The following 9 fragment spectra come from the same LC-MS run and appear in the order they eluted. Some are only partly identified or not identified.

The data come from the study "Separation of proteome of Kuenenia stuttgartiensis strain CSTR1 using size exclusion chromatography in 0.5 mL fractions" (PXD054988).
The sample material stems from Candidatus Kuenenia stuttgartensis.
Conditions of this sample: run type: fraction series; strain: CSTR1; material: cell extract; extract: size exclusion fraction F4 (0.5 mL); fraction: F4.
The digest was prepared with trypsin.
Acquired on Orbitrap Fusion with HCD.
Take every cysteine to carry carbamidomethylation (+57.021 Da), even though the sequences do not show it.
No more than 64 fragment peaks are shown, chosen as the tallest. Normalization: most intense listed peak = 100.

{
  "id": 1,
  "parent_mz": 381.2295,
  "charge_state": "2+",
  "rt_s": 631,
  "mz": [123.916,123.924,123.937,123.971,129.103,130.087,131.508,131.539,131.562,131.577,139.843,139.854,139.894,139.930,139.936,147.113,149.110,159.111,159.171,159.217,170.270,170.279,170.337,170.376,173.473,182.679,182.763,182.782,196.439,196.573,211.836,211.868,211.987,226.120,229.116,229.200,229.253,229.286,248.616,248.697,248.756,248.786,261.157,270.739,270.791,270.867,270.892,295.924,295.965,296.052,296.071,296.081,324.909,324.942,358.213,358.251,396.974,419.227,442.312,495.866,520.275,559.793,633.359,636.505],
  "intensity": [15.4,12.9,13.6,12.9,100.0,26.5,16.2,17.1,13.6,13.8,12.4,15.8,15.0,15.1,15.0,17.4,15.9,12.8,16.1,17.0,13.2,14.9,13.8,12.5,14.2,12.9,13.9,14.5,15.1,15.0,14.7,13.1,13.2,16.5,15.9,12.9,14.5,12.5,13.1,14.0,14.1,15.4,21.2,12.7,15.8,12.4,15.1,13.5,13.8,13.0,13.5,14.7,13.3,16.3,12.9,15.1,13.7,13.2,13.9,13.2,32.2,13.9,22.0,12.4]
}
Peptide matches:
* KLTSANK (80%)
Precursor neutral mass: 760.444 Da
Fragment matches: 129.103 -> y1-H2O, 130.087 -> y1-NH3, 147.113 -> y1, 261.157 -> y2, 419.227 -> y4, 520.275 -> y5, 633.359 -> y6

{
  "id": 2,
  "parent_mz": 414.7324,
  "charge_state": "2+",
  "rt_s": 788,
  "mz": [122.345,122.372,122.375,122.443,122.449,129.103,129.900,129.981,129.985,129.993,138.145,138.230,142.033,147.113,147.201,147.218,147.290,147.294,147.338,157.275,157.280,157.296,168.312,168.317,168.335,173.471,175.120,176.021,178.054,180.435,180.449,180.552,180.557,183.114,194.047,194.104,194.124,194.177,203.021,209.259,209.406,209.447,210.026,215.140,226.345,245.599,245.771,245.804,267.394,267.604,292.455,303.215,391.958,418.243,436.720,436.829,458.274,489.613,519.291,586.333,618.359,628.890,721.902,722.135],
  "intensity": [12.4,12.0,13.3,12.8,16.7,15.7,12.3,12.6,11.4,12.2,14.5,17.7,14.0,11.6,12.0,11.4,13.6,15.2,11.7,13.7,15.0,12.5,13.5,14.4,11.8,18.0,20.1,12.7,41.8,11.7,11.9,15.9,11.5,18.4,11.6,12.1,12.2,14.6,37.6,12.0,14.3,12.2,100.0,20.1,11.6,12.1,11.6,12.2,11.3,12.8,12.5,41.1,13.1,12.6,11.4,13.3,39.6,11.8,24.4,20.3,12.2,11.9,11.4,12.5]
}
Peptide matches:
* (-17.03)-QVVTDKR (85%)
Modified residues: cyclisation to pyroglutamate on the N-terminus | Share of listed intensity explained: 12% | Organism: Kuenenia stuttgartiensis | Precursor neutral mass: 827.450 Da
Fragment matches: 175.120 -> y1, 183.114 -> a2, 303.215 -> y2, 418.243 -> y3, 519.291 -> y4, 618.359 -> y5

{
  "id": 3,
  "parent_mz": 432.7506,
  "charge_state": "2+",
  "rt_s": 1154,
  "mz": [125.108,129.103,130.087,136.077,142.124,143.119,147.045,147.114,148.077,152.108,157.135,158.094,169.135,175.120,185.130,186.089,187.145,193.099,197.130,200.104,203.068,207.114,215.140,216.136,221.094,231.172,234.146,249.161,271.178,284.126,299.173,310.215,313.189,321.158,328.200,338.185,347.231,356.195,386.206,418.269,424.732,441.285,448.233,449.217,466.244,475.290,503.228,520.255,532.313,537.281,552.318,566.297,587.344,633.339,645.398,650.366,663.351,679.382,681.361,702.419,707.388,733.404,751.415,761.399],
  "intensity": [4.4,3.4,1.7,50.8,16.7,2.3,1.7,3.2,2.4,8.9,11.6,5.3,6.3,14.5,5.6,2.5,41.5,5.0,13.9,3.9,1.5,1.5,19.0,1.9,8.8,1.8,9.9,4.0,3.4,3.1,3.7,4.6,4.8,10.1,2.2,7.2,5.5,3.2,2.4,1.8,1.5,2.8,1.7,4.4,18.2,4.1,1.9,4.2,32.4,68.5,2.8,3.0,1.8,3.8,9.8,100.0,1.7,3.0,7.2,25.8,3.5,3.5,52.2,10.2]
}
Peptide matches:
* LTLAQYR (98%)
Modified residues: none | Share of listed intensity explained: 67% | Organism: Kuenenia stuttgartiensis | Precursor neutral mass: 863.487 Da
Fragment matches: 136.077 -> immonium Y, 157.135 -> internal LA-CO, 158.094 -> y1-NH3, 175.120 -> y1, 185.130 -> internal LA, 187.145 -> a2, 197.130 -> b2-H2O, 200.104 -> internal AQ, 215.140 -> b2, 310.215 -> b3-H2O, 313.189 -> internal LAQ, 321.158 -> y2-NH3, 338.185 -> y2, 448.233 -> y3-H2O, 449.217 -> y3-NH3, 466.244 -> y3, 520.255 -> y4-NH3, 537.281 -> y4, 633.339 -> y5-NH3, 650.366 -> y5, 733.404 -> y6-H2O, 751.415 -> y6

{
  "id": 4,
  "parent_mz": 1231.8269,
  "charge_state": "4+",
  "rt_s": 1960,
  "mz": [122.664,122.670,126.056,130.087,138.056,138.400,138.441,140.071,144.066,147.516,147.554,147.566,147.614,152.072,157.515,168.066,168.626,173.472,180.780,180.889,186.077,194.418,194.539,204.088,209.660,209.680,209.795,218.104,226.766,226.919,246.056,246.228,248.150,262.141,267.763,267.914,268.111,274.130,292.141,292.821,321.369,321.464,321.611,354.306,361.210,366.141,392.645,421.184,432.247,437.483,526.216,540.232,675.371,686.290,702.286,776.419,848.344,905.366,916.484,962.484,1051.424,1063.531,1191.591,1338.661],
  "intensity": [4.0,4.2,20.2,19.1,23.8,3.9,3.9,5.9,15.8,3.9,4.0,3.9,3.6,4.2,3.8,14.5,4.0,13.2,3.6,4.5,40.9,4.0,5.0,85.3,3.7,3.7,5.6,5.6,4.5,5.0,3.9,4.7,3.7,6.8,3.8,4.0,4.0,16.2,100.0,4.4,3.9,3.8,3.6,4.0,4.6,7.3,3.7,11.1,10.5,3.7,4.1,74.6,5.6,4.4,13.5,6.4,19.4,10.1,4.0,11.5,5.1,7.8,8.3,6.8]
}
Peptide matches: unassigned
Precursor neutral mass: 4923.278 Da

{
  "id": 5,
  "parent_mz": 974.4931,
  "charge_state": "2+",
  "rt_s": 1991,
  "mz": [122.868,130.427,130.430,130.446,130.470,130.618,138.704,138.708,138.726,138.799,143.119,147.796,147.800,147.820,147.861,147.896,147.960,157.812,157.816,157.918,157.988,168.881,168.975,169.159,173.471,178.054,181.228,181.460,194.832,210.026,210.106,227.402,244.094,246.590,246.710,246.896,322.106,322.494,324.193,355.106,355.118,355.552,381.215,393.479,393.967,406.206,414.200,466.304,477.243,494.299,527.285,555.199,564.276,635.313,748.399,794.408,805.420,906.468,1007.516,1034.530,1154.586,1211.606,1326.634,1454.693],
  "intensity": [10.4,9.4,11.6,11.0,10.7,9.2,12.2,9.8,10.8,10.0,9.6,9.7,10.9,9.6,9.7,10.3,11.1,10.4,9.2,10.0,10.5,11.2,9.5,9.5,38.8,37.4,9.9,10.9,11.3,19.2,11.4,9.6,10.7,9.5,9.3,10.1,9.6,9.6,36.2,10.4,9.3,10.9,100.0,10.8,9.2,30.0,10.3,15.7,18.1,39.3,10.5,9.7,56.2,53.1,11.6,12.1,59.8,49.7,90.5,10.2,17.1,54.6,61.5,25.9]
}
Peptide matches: no reliable match
Precursor neutral mass: 1946.972 Da

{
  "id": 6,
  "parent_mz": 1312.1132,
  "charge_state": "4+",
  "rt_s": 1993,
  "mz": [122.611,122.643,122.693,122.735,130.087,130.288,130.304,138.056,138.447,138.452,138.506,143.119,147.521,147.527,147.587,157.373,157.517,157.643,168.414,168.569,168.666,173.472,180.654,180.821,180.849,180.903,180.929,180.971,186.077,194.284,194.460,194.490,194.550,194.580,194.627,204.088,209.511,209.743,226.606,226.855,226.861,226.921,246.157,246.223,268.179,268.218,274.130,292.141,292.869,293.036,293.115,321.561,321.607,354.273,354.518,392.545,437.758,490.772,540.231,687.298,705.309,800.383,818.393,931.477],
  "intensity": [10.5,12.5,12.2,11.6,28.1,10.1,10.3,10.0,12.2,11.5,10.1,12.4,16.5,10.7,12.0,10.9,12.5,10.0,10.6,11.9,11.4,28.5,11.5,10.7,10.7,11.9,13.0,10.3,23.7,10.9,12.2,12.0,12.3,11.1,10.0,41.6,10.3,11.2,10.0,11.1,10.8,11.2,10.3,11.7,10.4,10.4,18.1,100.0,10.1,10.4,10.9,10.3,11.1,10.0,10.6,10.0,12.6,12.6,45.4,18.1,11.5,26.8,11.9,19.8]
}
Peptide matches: no peptide assigned
Precursor neutral mass: 5244.424 Da

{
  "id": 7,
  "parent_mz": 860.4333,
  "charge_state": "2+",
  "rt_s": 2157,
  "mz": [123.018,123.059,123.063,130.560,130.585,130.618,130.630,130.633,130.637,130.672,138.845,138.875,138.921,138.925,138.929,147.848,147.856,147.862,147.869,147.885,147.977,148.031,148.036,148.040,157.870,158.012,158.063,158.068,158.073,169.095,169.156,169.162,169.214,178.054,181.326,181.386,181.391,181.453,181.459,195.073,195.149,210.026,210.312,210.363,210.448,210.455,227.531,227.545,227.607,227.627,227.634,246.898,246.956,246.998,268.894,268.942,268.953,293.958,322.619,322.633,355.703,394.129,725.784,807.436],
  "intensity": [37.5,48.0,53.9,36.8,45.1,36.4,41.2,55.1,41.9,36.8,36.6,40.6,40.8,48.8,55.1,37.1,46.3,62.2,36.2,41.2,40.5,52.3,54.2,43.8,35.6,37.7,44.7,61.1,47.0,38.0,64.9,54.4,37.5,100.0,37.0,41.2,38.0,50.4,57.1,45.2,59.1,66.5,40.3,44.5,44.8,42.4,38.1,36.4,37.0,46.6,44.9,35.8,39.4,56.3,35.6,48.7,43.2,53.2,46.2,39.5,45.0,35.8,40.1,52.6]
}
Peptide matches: not identified
Precursor neutral mass: 1718.852 Da

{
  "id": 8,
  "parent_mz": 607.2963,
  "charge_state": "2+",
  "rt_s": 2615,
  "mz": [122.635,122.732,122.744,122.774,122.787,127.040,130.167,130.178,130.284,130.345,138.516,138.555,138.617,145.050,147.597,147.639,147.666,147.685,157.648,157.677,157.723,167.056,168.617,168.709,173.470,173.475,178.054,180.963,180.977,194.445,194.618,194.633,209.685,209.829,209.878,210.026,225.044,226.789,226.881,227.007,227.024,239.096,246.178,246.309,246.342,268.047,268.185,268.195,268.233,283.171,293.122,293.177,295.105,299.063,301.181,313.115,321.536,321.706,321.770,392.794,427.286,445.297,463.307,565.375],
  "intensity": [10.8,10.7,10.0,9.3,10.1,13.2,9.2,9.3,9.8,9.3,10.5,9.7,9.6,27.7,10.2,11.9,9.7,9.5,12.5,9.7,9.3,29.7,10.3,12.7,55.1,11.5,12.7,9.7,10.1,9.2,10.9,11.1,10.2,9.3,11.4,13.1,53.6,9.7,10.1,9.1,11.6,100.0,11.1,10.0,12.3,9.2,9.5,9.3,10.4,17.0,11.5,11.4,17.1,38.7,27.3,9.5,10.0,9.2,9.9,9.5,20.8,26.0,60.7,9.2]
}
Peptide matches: not identified
Precursor neutral mass: 1212.578 Da

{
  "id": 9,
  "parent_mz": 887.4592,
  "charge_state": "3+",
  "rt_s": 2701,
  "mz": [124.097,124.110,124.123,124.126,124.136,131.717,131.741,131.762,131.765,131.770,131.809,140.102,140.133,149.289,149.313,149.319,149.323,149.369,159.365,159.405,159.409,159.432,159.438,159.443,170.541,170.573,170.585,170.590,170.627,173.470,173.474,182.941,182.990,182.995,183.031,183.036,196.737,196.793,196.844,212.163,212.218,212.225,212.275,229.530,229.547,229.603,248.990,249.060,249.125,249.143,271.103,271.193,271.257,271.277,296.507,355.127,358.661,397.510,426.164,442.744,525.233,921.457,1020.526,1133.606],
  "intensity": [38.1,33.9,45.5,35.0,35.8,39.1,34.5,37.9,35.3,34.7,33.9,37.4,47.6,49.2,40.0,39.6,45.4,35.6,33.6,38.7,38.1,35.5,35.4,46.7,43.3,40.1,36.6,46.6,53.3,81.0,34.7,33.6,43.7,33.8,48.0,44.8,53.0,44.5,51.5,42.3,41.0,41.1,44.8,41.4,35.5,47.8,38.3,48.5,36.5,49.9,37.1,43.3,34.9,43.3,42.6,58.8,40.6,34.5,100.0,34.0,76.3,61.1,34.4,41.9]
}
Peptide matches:
* (-17.03)-QADGAVLVQYGETIVLVTAVSASEEK (60%)
Precursor neutral mass: 2659.356 Da
Fragment matches: 355.127 -> b4, 426.164 -> b5, 525.233 -> b6, 921.457 -> y9, 1020.526 -> y10, 1133.606 -> y11